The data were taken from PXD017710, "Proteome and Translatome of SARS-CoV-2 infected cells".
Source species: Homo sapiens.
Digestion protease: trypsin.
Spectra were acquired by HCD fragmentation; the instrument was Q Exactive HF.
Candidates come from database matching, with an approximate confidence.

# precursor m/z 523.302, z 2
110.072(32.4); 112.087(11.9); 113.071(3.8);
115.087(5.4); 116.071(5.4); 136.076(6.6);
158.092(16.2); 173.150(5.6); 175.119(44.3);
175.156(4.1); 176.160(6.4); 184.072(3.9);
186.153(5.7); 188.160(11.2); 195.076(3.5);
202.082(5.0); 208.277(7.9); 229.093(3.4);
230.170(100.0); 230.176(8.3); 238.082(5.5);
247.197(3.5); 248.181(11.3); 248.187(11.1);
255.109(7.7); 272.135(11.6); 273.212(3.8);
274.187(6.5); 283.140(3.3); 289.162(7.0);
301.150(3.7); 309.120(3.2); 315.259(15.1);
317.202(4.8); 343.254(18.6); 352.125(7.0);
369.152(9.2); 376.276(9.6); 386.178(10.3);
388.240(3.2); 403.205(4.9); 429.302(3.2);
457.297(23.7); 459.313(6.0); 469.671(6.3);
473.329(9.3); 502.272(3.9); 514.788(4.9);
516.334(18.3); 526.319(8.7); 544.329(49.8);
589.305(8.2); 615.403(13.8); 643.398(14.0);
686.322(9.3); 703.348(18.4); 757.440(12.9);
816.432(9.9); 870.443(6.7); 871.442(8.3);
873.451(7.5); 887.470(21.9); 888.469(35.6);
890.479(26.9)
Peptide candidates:
* [TMT6plex]-LNSVNNR, 99%
PTMs: a TMT 6/10/11-plex tag on the N-terminus
Matched intensity: 56%
Bond coverage: 6 of 6
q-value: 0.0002
Residues whose order the peaks leave open: none
Interpreted peaks: 230.170 intact tag, 544.329 b3, 175.119 y1, 457.297 b2, 343.254 b1, 703.348 y6, 516.334 a3, 158.092 y1-NH3, 315.259 a1, 643.398 b4, 615.403 a4, 757.440 b5, 112.087 Imm-R-NH3, 272.135 y2-NH3, 386.178 y3-NH3, 686.322 y6-NH3, 526.319 b3-H2O, 589.305 y5, 289.162 y2, 514.788 p-NH3^2, 403.205 y3, 502.272 y4, 301.150 int(NSV), 283.140 int(NSV-H2O), 429.302 a2